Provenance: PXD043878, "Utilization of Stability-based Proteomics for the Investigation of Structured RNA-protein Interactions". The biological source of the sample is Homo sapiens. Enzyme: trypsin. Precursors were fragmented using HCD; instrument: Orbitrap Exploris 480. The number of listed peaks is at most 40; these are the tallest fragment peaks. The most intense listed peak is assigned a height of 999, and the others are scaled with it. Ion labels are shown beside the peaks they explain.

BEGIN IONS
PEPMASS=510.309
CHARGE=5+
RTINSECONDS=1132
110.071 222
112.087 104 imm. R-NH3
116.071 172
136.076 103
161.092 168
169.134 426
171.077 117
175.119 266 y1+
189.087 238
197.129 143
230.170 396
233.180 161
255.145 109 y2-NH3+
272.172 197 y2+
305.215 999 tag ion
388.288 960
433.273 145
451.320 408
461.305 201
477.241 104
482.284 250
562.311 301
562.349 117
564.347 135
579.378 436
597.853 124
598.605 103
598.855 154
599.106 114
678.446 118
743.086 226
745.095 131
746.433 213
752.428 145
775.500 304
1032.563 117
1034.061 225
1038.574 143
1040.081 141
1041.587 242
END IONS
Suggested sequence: [TMTpro]-K[TMTpro]MK[TMTpro]EGENNK[TMTpro]PR
P(correct): 60%
Also possible: -
Precursor neutral mass: 2546.509 Da